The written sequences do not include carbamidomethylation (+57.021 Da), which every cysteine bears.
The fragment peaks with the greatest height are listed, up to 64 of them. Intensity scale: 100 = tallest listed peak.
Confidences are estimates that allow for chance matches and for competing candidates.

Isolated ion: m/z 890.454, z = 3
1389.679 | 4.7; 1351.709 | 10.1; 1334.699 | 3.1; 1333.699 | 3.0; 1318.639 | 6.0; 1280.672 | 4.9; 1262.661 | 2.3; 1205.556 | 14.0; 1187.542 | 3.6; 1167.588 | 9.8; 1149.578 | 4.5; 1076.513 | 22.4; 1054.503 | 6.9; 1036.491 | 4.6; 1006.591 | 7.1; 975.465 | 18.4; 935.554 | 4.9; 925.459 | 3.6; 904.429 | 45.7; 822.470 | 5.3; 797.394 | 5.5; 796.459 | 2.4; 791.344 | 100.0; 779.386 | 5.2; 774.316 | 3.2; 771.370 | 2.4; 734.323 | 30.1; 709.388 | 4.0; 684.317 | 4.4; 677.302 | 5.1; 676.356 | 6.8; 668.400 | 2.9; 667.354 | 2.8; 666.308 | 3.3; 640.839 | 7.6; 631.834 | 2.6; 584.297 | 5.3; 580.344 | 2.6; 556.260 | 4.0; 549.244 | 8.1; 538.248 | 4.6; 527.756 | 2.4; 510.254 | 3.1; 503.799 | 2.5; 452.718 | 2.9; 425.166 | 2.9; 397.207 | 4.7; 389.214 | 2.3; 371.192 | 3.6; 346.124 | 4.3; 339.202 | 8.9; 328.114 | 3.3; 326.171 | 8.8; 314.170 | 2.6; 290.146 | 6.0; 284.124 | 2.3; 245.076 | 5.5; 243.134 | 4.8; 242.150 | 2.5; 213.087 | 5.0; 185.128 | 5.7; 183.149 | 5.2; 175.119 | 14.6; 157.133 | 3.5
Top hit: EDTPIQLQELLALETALGGQCVDR, very high
Elemental formula: C113H189N31O41S
Monoisotopic mass: 2668.3378 Da
Bonds covered: 20 of 23
From protein: Telethonin (TCAP, O15273)
Location: 107-130
Observed mass: 2668.340 Da
Residues the ladder does not order: E1-D2, P4-I5, L7-Q8
Peaks accounted for: y(7) = 791.34; y(8) = 904.43; y(6) = 734.32; y(10) = 1076.51; y(9) = 975.47; y(1) = 175.12; y(11) = 1205.56; b(12) = 1351.71; b(10) = 1167.59; PIQ internal = 339.20; y(4) = 549.24; b(9) = 1054.50; y(12) = 1318.64; y(2) = 290.15; LA internal = 185.13; b(2) = 245.08; b(7)-H2O = 779.39; y(5) = 677.30; b(11) = 1280.67; EL internal = 243.13; y(13) = 1389.68; b(5)-H2O = 538.25; b(9)-H2O = 1036.49; b(10)-H2O = 1149.58; b(6) = 684.32; b(3) = 346.12; b(5) = 556.26; PIQLQE internal = 709.39; LQE internal = 371.19; b(8) = 925.46; y(11)-H2O = 1187.54; LA-CO internal = 157.13; b(6)-H2O = 666.31; b(3)-H2O = 328.11; y(7)-NH3 = 774.32; b(12)-H2O 13C = 1334.70; b(12)-H2O = 1333.70; b(4)-H2O = 425.17; y(8)^2 = 452.72; PIQLQ internal = 580.34; ALE internal = 314.17; IQ internal = 242.15; y(3) = 389.21; b(11)-H2O = 1262.66

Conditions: Taxonomy: Homo sapiens. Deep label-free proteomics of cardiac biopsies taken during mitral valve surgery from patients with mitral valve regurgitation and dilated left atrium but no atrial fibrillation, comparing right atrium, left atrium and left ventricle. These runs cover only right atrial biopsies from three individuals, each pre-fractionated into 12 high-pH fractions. The sample was digested using trypsin. The peptide ions were fragmented by HCD; the mass spectrometer was Q Exactive.